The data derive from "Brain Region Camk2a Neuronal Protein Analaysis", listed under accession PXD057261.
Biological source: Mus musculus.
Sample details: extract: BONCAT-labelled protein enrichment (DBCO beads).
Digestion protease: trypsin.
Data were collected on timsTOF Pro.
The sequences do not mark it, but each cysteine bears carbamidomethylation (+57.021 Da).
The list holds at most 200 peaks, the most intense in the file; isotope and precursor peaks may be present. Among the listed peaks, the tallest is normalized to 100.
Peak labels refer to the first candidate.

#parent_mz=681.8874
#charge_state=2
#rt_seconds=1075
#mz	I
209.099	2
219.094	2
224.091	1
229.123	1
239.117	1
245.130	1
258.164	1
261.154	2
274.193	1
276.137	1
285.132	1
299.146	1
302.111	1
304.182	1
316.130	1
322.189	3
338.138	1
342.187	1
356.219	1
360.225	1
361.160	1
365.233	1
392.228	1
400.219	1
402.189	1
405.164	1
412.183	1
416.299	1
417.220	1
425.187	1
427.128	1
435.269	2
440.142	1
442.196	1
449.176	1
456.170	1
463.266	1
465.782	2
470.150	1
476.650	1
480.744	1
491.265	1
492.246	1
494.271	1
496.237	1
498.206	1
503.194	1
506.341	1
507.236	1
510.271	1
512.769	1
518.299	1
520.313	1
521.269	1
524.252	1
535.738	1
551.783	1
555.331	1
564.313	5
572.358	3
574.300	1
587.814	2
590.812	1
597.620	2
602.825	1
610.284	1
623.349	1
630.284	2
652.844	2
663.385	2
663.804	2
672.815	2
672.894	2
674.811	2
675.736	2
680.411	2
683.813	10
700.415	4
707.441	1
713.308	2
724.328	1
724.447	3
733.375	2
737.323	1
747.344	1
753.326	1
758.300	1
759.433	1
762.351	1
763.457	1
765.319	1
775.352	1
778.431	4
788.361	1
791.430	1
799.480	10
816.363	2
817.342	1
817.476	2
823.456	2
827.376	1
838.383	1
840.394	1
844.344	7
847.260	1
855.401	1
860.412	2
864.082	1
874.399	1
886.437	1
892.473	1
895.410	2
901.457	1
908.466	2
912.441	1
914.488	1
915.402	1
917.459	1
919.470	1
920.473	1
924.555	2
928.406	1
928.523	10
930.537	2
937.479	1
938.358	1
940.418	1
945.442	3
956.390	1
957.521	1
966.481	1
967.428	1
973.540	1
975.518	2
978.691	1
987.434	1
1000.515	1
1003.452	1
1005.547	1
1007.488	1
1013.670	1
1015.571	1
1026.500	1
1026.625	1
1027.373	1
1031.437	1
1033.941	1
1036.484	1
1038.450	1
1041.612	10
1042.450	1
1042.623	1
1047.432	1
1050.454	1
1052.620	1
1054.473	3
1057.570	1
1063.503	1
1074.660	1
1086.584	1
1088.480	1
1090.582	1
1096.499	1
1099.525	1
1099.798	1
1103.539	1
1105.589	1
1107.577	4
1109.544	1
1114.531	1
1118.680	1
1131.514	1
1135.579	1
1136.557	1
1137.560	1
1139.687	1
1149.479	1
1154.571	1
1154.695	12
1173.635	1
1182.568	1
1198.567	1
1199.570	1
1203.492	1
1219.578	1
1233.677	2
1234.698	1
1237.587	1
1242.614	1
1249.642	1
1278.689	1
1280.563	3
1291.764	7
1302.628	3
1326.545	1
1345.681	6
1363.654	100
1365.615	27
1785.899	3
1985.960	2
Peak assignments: 274.19 [y2], 572.36 [y5], 700.42 [y6], 799.48 [y7], 928.52 [y8], 1041.61 [y9], 1154.70 [y10], 1291.76 [y11], 322.19 [b3], 435.27 [b4], 564.31 [b5], 663.39 [b6], 555.33 [y5-NH3], 304.18 [b3-H2O], 672.89 [prec-H2O(2+)], 356.22 [int(LLE)], 1042.62 [y9 isotope]
Rank 1: AHLLEVQGLQVR - good
Modifications: none
Elemental formula: C60H103N19O17
Monoisotopic mass: 1361.7779 Da
Mass error: -13.0 ppm
Matched intensity: 18%
Bonds covered: 8 of 11
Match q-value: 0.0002
Source protein: Neurabin-1 (Ppp1r9a, H3BJD6)
Protein positions: 799-810
Protein's organism: Mus musculus
Measured neutral mass: 1361.760 Da
Order not shown by the fragments: G8-Q10, V11-R12